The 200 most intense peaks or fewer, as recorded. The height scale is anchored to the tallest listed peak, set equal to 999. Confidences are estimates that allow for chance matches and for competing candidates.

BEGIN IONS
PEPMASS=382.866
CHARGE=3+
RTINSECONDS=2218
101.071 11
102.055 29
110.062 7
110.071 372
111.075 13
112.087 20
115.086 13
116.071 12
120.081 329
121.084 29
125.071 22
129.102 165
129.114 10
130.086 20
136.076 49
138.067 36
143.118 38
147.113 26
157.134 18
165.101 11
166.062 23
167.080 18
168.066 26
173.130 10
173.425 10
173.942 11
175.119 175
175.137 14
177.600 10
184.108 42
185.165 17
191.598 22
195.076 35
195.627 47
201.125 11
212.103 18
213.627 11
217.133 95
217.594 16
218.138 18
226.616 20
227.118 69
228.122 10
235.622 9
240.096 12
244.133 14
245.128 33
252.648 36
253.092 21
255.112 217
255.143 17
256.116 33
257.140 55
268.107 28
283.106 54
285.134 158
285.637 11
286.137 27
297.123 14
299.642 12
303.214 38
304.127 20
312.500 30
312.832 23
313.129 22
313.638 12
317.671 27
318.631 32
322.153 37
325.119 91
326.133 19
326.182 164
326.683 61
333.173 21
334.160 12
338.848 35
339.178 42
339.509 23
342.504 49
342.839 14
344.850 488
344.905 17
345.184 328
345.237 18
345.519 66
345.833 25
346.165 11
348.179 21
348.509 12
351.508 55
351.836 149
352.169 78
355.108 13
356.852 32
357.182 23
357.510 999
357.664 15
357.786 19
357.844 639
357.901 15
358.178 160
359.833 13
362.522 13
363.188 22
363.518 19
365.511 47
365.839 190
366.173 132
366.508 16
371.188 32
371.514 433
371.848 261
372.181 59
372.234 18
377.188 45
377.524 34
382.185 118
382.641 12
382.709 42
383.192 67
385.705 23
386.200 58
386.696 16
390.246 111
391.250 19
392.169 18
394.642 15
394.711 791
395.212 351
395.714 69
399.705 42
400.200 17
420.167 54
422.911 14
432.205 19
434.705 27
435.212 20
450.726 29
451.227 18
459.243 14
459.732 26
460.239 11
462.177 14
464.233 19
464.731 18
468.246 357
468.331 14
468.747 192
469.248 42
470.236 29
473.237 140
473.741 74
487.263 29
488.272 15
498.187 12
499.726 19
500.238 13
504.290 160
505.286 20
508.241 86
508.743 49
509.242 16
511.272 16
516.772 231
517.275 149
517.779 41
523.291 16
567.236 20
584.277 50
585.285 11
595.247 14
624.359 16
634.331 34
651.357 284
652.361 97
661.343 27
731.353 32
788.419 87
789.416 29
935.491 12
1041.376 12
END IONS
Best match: NPFHFNSKR (confidence 99%)
Mods: none
Elemental formula: C52H75N17O13
Explained intensity: 50%
Bonds covered: 8 of 8
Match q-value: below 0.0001
Order not fixed by the main ion series: none
Matched peaks: y6 2+ 394.71 | y8 3+ 344.85 | immonium H 110.07 | y7 2+ 468.25 | y6 2+ isotope 395.21 | immonium F 120.08 | y8 3+ isotope 345.18 | y5 651.36 | y8 2+ 516.77 | y7 2+ isotope 468.75 | y1 175.12 | y5 2+ 326.18 | y4 504.29 | FH internal 285.13 | y8 2+ isotope 517.28 | PFH internal 382.19 | y3 390.25 | y5 isotope 652.36 | PF-CO internal 217.13 | y6 788.42 | y6 2+ 2nd isotope 395.71 | PFH internal isotope 383.19 | y8 3+ 2nd isotope 345.52 | y5 2+ isotope 326.68 | y6-NH3 2+ 386.20 | FH-CO internal 257.14 | y3 2+ 195.63 | parent-NH3 3+ 377.19 | a2 184.11 | y7 2+ 2nd isotope 469.25 | y8 2+ 2nd isotope 517.78 | y2 303.21 | b5 2+ 322.15 | y4 2+ 252.65 | b2-NH3 195.08 | y5-NH3 634.33 | parent-NH3 3+ isotope 377.52 | PF internal 245.13 | y7 3+ 312.50 | immonium F isotope 121.08 | y4-NH3 487.26 | y6 isotope 789.42 | y5-NH3 2+ 317.67 | FH internal isotope 286.14 | y7-NH3 2+ 459.73 | y7 3+ isotope 312.83 | y6-H2O 2+ 385.71 | immonium R-NH3 112.09 | y3 isotope 391.25 | FHF internal 432.21 | b2 212.10 | PF-CO internal isotope 218.14 | y3-H2O 372.23 | y4-NH3 2+ 244.13 | y7-H2O 2+ 459.24 | immonium H isotope 111.08 | b5-NH3 2+ 313.64 | y7 935.49 | immonium R 129.11

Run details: Conditions of this sample: material: tempeh; extract: SDS lysate, S-Trap tryptic peptides. The sample was digested using trypsin. Spectra were recorded on Orbitrap Exploris 480 using HCD fragmentation.